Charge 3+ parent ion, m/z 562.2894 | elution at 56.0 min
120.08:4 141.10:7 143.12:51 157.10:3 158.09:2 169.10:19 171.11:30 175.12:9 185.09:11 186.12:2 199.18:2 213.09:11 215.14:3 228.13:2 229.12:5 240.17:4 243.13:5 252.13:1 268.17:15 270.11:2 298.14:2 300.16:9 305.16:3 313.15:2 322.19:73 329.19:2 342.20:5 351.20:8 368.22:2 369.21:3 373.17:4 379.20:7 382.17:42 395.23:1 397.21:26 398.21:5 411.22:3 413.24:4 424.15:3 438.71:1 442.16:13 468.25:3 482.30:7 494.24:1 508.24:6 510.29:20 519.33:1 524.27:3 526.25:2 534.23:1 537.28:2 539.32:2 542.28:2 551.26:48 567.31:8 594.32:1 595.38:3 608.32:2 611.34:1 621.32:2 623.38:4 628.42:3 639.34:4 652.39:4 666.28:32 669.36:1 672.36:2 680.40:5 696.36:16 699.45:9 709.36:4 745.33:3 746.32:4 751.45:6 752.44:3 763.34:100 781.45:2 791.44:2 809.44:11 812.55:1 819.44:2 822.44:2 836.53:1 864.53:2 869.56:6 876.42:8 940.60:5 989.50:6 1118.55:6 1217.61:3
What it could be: {"GLEPAVELLPDGGDFR": "very high"}
From protein: Nitroreductase domain-containing protein (FRAAL1586, Q0RQD4)
Residues: 65-80
Organism: Frankia alni
Residues whose order the peaks leave open: G1-L2, G13-D14
Peak identities: 175.12 y(1); 322.19 y(2); 494.24 y(4); 551.26 y(5); 666.28 y(6); 763.34 y(7); 382.17 y(7)^2+; 876.42 y(8); 438.71 y(8)^2+; 989.50 y(9); 1118.55 y(10); 1217.61 y(11); 171.11 b(2); 300.16 b(3); 397.21 b(4); 468.25 b(5); 567.31 b(6); 696.36 b(7); 809.44 b(8); 158.09 y(1)-NH3; 305.16 y(2)-NH3; 534.23 y(5)-NH3; 745.33 y(7)-H2O; 373.17 y(7)-H2O^2+; 379.20 b(4)-H2O; 791.44 b(8)-H2O; 143.12 a(2); 369.21 a(4); 539.32 a(6); 781.45 a(8); 141.10 internal PA-CO; 169.10 internal PA; 185.09 internal PD-CO; 213.09 internal PD; 215.14 internal LE-CO; 229.12 internal VE; 243.13 internal LE; 268.17 internal PAV; 270.11 internal PDG; 298.14 internal EPA; 342.20 internal VEL; 411.22 internal LEPA; 413.24 internal AVEL; 442.16 internal PDGGD; 510.29 internal PAVEL; 120.08 immonium F
Probable co-eluting peptide: DRIAPVVILTAFSQR (3+, m/z 562.66): 537.28 y(4); 608.32 y(5); 751.45 b(7); 822.44 y(7); 864.53 b(8)

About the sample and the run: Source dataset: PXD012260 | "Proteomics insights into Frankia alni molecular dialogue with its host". The sample originates from Frankia alni ACN14a. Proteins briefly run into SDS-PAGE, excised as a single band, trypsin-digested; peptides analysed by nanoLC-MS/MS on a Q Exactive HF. Sample conditions: strain: ACN14a. Protein digestion was performed with trypsin.